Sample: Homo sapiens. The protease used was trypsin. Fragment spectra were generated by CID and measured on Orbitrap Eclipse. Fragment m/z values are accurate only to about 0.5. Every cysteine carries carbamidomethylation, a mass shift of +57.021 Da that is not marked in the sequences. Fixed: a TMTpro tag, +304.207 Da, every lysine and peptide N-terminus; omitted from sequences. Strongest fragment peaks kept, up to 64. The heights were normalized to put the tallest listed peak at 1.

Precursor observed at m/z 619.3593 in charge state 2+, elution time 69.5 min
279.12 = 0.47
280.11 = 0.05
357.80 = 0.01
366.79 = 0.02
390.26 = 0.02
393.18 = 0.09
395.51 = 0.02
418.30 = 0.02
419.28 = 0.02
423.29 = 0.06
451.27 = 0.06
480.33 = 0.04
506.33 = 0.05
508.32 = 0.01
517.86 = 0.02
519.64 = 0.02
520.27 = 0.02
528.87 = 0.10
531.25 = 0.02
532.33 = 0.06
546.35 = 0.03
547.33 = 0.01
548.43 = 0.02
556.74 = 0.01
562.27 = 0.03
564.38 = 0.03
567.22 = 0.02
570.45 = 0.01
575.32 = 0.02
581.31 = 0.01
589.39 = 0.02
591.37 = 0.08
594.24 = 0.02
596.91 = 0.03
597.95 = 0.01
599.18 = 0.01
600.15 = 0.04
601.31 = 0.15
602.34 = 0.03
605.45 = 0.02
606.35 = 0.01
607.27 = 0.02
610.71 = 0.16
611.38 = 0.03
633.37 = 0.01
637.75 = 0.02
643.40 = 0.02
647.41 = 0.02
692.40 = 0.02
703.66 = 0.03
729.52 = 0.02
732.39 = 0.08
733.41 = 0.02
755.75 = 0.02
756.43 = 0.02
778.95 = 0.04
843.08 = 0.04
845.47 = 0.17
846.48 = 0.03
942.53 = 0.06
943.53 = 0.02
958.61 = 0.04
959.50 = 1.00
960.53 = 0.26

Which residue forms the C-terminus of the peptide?
Tyrosine, symbol Y.

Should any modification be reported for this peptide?
Modifications to report: none.

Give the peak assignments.
279.12: y2 | 393.18: y3 | 506.33: y4 | 546.35: b3 | 547.33: b3 M+1 | 732.39: b5 | 733.41: b5 M+1 | 845.47: b6 | 846.48: b6 M+1 | 942.53: b7-NH3 | 943.53: b7-NH3 M+1 | 959.50: b7 | 960.53: b7 M+1

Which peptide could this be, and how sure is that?
VAASVLNPY
Estimated confidence: high, 99%

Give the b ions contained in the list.
b3, b5, b6 and b7.

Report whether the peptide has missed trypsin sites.
None present.